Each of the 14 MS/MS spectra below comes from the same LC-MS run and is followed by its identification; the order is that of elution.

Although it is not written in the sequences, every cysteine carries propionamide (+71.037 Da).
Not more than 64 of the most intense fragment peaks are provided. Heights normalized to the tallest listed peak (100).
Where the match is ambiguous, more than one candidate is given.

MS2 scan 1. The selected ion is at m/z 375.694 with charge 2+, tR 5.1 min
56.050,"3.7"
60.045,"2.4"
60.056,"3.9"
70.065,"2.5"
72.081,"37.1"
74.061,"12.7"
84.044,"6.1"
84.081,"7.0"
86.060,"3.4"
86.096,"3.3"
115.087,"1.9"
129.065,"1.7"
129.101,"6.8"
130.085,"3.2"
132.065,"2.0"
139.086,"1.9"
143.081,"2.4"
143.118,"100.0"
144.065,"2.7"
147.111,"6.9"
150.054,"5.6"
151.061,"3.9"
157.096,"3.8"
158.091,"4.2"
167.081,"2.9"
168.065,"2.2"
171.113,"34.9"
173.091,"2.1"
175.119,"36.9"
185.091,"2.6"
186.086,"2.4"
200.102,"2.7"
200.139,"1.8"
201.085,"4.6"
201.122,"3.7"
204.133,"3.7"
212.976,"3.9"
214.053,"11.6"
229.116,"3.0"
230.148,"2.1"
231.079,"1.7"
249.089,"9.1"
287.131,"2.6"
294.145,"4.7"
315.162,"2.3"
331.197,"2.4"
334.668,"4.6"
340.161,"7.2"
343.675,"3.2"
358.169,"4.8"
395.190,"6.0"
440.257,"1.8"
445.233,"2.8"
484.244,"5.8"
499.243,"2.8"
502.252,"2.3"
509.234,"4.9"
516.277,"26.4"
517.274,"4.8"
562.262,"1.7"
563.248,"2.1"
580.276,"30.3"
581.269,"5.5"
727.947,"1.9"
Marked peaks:
m/z 147.11: y1 +K
m/z 294.15: y2 +M(+15.99)
m/z 395.19: y3 +T
m/z 509.23: y4 +N
m/z 580.28: y5 +A
m/z 171.11: b2 +AV
m/z 129.10: y1-H2O
m/z 130.09: y1-NH3
m/z 230.15: y2-CH4SO
m/z 331.20: y3-CH4SO
m/z 445.23: y4-CH4SO
m/z 562.26: y5-H2O
m/z 563.25: y5-NH3
m/z 143.12: a2
m/z 158.09: int. AN-CO
m/z 186.09: int. AN
m/z 231.08: int. TM(+15.99)-H2O
m/z 249.09: int. TM(+15.99)
m/z 287.13: int. ANT
m/z 72.08: Imm-V
m/z 74.06: Imm-T
m/z 84.08: Imm-K-NH3
Plausible peptides:
* AVANTM(+15.99)K, very high, 99%

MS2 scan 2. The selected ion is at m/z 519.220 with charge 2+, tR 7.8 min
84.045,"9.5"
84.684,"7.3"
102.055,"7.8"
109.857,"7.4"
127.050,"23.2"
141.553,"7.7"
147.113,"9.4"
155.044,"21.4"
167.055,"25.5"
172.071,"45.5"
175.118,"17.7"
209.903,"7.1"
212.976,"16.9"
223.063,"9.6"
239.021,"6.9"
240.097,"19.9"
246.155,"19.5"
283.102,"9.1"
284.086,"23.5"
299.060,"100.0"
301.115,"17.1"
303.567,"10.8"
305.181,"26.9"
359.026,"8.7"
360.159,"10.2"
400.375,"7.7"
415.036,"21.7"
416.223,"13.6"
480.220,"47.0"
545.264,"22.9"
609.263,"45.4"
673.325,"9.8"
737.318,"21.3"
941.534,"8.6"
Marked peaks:
m/z 175.12: y1 +R
m/z 246.16: y2 +A
m/z 480.22: y4 +SM(+15.99)
m/z 609.26: y5 +E
m/z 737.32: y6 +Q
m/z 172.07: b2 +GN
m/z 301.12: b3 +E
m/z 416.22: y4-CH4SO
m/z 545.26: y5-CH4SO
m/z 673.33: y6-CH4SO
m/z 360.16: y6-H2O(2+)
m/z 155.04: b2-NH3
m/z 283.10: b3-H2O
m/z 284.09: b3-NH3
m/z 84.05: Imm-E-H2O
m/z 102.06: Imm-E
Plausible peptides:
* GNEQESM(+15.99)AR, very high, 99%

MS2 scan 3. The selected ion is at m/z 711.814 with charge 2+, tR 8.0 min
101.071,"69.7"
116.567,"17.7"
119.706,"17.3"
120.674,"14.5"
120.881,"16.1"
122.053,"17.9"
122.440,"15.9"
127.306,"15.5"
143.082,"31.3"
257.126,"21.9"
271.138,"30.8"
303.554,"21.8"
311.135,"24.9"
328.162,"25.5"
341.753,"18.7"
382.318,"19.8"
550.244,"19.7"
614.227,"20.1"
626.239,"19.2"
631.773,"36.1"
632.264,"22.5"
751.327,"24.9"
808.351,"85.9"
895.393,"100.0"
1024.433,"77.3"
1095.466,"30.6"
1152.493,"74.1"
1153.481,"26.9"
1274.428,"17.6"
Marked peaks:
m/z 751.33: y8
m/z 808.35: y9 +G
m/z 895.39: y10 +S
m/z 1024.43: y11 +E
m/z 1095.47: y12 +A
m/z 1152.49: y13 +G
m/z 143.08: b2 +AA
m/z 271.14: b3 +Q
m/z 328.16: b4 +G
m/z 631.77: y14-H2O(2+)
m/z 632.26: y14-NH3(2+)
m/z 311.14: b4-NH3
m/z 257.13: int. AQG
m/z 101.07: Imm-Q
Plausible peptides:
* AAQGAESGGGSNSSSR, high, 90%

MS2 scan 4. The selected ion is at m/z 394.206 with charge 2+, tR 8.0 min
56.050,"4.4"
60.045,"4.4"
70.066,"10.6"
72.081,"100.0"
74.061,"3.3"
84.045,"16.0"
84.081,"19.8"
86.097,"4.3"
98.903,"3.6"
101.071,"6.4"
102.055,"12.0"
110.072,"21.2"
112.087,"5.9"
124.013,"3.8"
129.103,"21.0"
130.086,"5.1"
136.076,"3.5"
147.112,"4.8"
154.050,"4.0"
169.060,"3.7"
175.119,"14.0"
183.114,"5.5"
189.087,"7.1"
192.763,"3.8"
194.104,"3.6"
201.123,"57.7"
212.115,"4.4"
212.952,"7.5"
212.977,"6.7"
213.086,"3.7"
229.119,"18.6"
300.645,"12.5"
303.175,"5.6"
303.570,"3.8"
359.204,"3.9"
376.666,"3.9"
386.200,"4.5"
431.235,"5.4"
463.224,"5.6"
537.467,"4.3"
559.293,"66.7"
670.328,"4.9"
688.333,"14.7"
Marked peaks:
m/z 175.12: y1 +R
m/z 303.18: y2 +Q
m/z 431.24: y3 +Q
m/z 559.29: y5 +GA
m/z 688.33: y6 +E
m/z 229.12: b2 +VE
m/z 670.33: y6-H2O
m/z 201.12: a2
m/z 72.08: Imm-V
m/z 84.05: Imm-E-H2O
m/z 101.07: Imm-Q
m/z 102.06: Imm-E
m/z 112.09: Imm-R-NH3
Plausible peptides:
* VEGAQQR, very high, 98%

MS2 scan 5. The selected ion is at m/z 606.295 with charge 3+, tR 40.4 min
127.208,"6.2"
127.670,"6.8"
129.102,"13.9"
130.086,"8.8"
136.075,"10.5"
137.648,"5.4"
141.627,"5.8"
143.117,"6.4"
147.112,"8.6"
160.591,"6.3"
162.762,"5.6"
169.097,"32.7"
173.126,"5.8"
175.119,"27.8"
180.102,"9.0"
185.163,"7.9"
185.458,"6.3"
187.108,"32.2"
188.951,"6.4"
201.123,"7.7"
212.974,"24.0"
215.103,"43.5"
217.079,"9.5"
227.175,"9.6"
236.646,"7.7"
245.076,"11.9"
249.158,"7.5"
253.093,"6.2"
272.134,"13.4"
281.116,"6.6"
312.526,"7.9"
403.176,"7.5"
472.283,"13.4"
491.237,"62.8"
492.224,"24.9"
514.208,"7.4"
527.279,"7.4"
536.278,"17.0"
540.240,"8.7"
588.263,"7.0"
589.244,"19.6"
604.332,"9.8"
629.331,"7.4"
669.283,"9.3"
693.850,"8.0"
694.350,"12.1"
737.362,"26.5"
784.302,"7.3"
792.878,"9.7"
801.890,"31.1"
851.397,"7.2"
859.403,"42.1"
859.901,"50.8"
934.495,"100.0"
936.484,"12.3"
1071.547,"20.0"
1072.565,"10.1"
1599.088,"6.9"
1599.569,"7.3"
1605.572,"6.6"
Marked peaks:
m/z 175.12: y1 +R
m/z 472.28: y4 +PVT
m/z 236.65: y4(2+)
m/z 934.50: y8
m/z 1071.55: y9 +H
m/z 536.28: y9(2+)
m/z 629.33: y11(2+) +SV
m/z 693.85: y12(2+) +E
m/z 737.36: y13(2+) +S
m/z 801.89: y14(2+) +E
m/z 859.40: y15(2+) +D
m/z 215.10: b2 +VD
m/z 527.28: y9-H2O(2+)
m/z 792.88: y14-H2O(2+)
m/z 187.11: a2
m/z 173.13: int. VT-CO
m/z 201.12: int. VT
m/z 217.08: int. ES
m/z 245.08: int. DE
m/z 136.08: Imm-Y
m/z 694.35: y12(2+) isotope
m/z 859.90: y15(2+) isotope
Plausible peptides:
* VDESESVHPYTTPVTR, very high, 99%

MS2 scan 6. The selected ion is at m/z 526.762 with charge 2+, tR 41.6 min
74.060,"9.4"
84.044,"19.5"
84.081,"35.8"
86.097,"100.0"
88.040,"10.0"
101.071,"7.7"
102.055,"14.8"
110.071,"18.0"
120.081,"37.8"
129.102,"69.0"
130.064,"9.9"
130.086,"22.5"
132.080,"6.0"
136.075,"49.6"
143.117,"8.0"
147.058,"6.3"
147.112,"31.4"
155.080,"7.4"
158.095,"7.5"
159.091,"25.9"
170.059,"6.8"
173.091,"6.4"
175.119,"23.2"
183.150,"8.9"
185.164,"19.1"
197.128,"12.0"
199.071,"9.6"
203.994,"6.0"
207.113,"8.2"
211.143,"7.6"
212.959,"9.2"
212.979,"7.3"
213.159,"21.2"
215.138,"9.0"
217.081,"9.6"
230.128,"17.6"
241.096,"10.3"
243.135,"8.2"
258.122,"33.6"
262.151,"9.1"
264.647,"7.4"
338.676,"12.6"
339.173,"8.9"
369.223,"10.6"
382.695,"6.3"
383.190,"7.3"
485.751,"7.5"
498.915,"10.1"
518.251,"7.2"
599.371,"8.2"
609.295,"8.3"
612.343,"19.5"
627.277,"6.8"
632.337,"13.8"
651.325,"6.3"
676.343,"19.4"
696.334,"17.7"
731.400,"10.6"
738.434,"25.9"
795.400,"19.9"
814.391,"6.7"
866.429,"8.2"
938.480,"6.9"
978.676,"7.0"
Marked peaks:
m/z 175.12: y1 +R
m/z 609.30: y5
m/z 696.33: y6 +S
m/z 795.40: y7 +V
m/z 866.43: y8 +A
m/z 258.12: b2 +WA
m/z 158.10: y1-NH3
m/z 632.34: y6-CH4SO
m/z 731.40: y7-CH4SO
m/z 339.17: b3-H2O
m/z 230.13: a2
m/z 518.25: parent-NH3(2+)
m/z 74.06: Imm-T
m/z 159.09: Imm-W
Plausible peptides:
* WAVSSVM(+15.99)TR, very high, 99%

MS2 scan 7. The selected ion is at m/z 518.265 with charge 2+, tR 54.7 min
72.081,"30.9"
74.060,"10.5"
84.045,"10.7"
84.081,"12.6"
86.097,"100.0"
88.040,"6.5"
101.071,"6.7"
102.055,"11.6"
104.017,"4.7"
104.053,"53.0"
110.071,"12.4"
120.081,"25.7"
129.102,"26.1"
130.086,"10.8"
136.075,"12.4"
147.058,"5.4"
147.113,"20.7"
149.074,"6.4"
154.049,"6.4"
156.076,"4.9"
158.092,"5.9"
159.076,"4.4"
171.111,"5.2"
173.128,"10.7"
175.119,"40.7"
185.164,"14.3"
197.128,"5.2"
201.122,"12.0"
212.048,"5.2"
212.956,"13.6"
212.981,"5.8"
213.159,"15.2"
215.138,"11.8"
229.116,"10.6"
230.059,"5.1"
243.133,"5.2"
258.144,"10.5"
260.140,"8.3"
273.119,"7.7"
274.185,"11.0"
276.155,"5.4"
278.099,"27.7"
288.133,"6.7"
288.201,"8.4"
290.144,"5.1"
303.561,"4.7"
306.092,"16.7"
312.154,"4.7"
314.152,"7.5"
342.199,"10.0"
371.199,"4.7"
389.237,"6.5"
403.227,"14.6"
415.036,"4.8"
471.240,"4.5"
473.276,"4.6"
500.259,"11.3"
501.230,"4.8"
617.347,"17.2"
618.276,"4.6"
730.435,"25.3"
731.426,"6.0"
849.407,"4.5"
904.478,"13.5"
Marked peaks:
m/z 147.11: y1 +K
m/z 276.16: y2 +E
m/z 389.24: y3 +I
m/z 617.35: y5 +VE
m/z 730.44: y6 +L
m/z 904.48: y7 +C
m/z 306.09: b2 +MC
m/z 129.10: y1-H2O
m/z 130.09: y1-NH3
m/z 258.14: y2-H2O
m/z 278.10: a2
m/z 185.16: int. LV-CO
m/z 201.12: int. VE-CO
m/z 213.16: int. LV
m/z 215.14: int. EI-CO
m/z 229.12: int. VE
m/z 243.13: int. EI
m/z 342.20: int. LVE
m/z 471.24: int. VEIE
m/z 72.08: Imm-V
m/z 84.05: Imm-E-H2O
m/z 84.08: Imm-K-NH3
m/z 86.10: Imm-L/I
m/z 102.06: Imm-E
m/z 104.05: Imm-M
Plausible peptides:
* MCLVEIEK, very high, 99%

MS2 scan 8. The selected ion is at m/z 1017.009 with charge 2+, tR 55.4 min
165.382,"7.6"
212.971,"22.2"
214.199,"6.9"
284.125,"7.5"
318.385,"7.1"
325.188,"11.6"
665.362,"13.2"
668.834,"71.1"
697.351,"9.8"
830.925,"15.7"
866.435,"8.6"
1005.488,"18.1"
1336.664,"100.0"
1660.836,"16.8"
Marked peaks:
m/z 665.36: y5
m/z 1005.49: y8 +PQD
m/z 1336.66: y11 +PPH
m/z 668.83: y11(2+)
m/z 1660.84: y15
m/z 830.93: y15(2+)
m/z 866.44: y16(2+) +A
m/z 697.35: b8
m/z 284.13: b3-H2O
m/z 325.19: int. PAGV
Plausible peptides:
* ATEAPAGVPPHPQDLEFTR, high, 90%

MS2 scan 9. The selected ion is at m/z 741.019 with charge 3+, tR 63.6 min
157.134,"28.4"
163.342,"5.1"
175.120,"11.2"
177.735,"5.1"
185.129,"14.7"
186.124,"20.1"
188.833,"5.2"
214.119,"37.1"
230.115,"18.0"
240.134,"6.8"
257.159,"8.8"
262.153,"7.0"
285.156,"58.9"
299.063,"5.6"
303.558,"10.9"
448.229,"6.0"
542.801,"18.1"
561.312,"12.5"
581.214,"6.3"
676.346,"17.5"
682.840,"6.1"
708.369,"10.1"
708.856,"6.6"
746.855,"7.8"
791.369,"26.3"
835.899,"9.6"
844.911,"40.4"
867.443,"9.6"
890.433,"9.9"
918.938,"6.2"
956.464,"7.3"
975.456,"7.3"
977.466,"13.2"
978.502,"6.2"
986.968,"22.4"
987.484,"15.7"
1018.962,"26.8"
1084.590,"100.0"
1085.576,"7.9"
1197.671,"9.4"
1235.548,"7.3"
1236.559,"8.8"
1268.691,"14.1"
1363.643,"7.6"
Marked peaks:
m/z 175.12: y1 +R
m/z 262.15: y2 +S
m/z 448.23: y3 +W
m/z 561.31: y4 +I
m/z 676.35: y5 +D
m/z 791.37: y6 +D
m/z 890.43: y7 +V
m/z 977.47: y8 +S
m/z 1235.55: y10 +EE
m/z 1363.64: y11 +K
m/z 746.86: y12(2+) +E
m/z 844.91: y14(2+) +PV
m/z 975.46: y16(2+) +NM(+15.99)
m/z 1018.96: y17(2+) +S
m/z 185.13: b2 +AL
m/z 835.90: y14-H2O(2+)
m/z 986.97: y17-CH4SO(2+)
m/z 157.13: a2
m/z 1236.56: y10 isotope
Plausible peptides:
* ALSNM(+15.99)PVEKEESVDDIWSR, very high, 99%

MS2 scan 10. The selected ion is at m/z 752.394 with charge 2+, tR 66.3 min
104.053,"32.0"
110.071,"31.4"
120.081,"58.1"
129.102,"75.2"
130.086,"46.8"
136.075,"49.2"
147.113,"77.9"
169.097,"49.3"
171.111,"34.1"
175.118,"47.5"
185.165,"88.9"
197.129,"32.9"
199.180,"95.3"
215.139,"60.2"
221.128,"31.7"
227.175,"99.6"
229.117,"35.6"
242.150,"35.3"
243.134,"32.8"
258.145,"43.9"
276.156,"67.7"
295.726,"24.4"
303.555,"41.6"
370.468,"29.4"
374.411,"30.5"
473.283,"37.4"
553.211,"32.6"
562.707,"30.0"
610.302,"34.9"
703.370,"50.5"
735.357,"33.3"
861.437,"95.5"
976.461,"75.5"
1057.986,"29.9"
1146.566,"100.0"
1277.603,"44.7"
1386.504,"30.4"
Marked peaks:
m/z 175.12: y1 +R
m/z 473.28: y4 +GLQ
m/z 703.37: y6 +TE
m/z 861.44: y8 +GT
m/z 976.46: y9 +D
m/z 1146.57: y11 +GL
m/z 1277.60: y12 +M
m/z 227.18: b2 +LI
m/z 199.18: a2
m/z 104.05: Imm-M
Plausible peptides:
* LIMGLDGTTEGLQR, very high, 99%

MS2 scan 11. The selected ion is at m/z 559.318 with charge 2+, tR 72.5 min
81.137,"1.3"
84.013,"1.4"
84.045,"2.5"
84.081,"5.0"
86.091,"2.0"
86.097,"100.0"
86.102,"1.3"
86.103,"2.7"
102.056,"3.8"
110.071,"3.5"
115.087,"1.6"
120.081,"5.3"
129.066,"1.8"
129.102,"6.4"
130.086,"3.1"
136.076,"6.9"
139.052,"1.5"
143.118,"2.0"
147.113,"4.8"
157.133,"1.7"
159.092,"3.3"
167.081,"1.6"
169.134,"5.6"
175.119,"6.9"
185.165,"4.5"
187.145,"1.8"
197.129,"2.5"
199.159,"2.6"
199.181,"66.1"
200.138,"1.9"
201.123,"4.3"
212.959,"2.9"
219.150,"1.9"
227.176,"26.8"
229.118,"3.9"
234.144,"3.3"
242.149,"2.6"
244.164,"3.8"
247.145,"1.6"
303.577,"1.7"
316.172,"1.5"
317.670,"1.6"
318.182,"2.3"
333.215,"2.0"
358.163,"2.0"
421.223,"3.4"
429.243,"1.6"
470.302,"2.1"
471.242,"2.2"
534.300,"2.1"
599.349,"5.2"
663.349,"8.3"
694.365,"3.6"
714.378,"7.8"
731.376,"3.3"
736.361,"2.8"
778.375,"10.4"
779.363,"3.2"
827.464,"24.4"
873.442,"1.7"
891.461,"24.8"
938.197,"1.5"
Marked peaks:
m/z 175.12: y1 +R
m/z 421.22: y3 +VM(+15.99)
m/z 663.35: y5 +EL
m/z 778.38: y6 +D
m/z 891.46: y7 +L
m/z 227.18: b2 +II
m/z 599.35: y5-CH4SO
m/z 714.38: y6-CH4SO
m/z 827.46: y7-CH4SO
m/z 873.44: y7-H2O
m/z 199.18: a2
m/z 201.12: int. LD-CO
m/z 229.12: int. LD
m/z 358.16: int. LDE
m/z 471.24: int. ILDE
m/z 84.05: Imm-E-H2O
m/z 86.10: Imm-L/I
m/z 102.06: Imm-E
Plausible peptides:
* IILDELVM(+15.99)R, very high, 99%

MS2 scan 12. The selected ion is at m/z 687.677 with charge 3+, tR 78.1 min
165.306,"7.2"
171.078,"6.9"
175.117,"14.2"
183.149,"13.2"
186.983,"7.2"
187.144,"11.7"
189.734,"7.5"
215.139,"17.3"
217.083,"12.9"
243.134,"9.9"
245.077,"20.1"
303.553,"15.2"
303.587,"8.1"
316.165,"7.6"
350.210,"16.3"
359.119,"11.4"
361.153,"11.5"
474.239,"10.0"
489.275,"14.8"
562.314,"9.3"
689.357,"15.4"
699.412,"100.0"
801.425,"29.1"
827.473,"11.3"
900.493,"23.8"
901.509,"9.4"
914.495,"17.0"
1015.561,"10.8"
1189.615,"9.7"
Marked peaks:
m/z 175.12: y1 +R
m/z 489.28: y5
m/z 699.41: y7 +PI
m/z 350.21: y7(2+)
m/z 827.47: y8 +Q
m/z 914.50: y9 +S
m/z 1015.56: y10 +T
m/z 245.08: b2 +DE
m/z 359.12: b3 +N
m/z 217.08: a2
m/z 187.14: int. LT-CO
m/z 215.14: int. LT
m/z 316.17: int. PFA
Plausible peptides:
* DENPFASLTATSQPIAATAR, high, 90%

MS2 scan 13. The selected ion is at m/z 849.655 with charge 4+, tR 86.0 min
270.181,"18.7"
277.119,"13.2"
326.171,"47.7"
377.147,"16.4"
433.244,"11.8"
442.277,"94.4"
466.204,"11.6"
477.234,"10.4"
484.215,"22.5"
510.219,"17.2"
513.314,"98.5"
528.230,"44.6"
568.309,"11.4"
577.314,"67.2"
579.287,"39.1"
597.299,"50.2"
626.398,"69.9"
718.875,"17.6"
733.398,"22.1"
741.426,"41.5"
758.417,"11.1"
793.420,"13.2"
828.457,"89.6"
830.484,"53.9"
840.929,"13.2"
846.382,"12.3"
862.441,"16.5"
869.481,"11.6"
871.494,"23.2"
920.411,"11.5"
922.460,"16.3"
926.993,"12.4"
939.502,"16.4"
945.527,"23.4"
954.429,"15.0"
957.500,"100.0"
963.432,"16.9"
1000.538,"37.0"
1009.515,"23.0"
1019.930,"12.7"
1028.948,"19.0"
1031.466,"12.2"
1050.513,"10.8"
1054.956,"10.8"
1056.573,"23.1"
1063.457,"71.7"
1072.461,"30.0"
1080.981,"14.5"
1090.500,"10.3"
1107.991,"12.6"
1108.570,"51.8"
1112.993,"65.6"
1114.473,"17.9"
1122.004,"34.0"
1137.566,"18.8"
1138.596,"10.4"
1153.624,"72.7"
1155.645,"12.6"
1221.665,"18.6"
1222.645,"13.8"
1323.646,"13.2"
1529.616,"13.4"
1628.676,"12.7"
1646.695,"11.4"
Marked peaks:
m/z 442.28: y4
m/z 513.31: y5 +A
m/z 626.40: y6 +I
m/z 741.43: y7 +D
m/z 828.46: y8 +S
m/z 957.50: y9 +E
m/z 1056.57: y10 +V
m/z 1153.62: y11 +P
m/z 577.31: y11(2+)
m/z 484.22: b5
m/z 597.30: b6 +L
m/z 793.42: b8 +PV
m/z 922.46: b9 +E
m/z 1050.51: b10 +Q
m/z 846.38: b16(2+)
m/z 963.43: b18(2+) +FS
m/z 1028.95: b19(2+) +M
m/z 1072.46: b20(2+) +S
m/z 1122.00: b21(2+) +V
m/z 568.31: y11-H2O(2+)
m/z 466.20: b5-H2O
m/z 579.29: b6-H2O
m/z 954.43: b18-H2O(2+)
m/z 1063.46: b20-H2O(2+)
m/z 1112.99: b21-H2O(2+)
m/z 326.17: int. PVE
m/z 528.23: int. PVESD
Plausible peptides:
* SGTHTLPVEQGDM(+15.99)QGHFSMSVPVESDIAPVAR, high, 95%

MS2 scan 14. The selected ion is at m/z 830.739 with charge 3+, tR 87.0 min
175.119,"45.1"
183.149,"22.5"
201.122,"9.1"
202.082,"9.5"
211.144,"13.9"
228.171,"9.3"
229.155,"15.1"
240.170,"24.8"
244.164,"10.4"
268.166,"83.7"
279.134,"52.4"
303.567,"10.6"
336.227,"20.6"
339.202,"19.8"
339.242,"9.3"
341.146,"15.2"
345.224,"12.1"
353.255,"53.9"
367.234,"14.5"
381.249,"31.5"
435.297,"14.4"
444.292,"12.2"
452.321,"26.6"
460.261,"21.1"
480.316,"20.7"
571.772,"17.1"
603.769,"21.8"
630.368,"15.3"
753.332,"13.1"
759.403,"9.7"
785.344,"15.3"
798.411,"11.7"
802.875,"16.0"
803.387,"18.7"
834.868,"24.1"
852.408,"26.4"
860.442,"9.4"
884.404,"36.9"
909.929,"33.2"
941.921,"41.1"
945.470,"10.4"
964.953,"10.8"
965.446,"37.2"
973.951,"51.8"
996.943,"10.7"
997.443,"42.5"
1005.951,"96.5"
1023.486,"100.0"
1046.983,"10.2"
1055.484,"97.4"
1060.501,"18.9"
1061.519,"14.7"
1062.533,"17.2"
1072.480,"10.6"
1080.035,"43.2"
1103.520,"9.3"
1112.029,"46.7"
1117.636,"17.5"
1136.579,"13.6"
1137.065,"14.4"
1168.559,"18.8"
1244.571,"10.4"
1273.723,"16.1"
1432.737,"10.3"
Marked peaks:
m/z 175.12: y1 +R
m/z 460.26: y3 +RE
m/z 603.77: y9(2+)
m/z 785.34: y12(2+) +FTD
m/z 834.87: y13(2+) +V
m/z 884.40: y14(2+) +V
m/z 941.92: y15(2+) +D
m/z 1005.95: y16(2+) +Q
m/z 1055.48: y17(2+) +V
m/z 1112.03: y18(2+) +L
m/z 1168.56: y19(2+) +L
m/z 268.17: b3 +GPL
m/z 381.25: b4 +L
m/z 480.32: b5 +V
m/z 571.77: y9-CH4SO(2+)
m/z 802.88: y13-CH4SO(2+)
m/z 852.41: y14-CH4SO(2+)
m/z 973.95: y16-CH4SO(2+)
m/z 996.94: y16-H2O(2+)
m/z 997.44: y16-NH3(2+)
m/z 1023.49: y17-CH4SO(2+)
m/z 1046.98: y17-NH3(2+)
m/z 1103.52: y18-NH3(2+)
m/z 240.17: a3
m/z 353.26: a4
m/z 452.32: a5
m/z 183.15: int. PL-CO
m/z 211.14: int. PL
Plausible peptides:
* GPLLVQDVVFTDEM(+15.99)AHFDRER, very high, 99%

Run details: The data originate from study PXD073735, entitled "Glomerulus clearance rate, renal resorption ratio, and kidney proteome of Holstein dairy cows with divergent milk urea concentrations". The material is from Bos taurus. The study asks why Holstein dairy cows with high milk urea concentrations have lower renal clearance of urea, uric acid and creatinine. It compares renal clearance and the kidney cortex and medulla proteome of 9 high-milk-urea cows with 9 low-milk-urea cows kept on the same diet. The sample: strain: German Holstein; material: kidney cortex and medulla; medium: total mixed ration, 15% crude protein. Digestion was done with trypsin. The measurements were made on Q Exactive HF.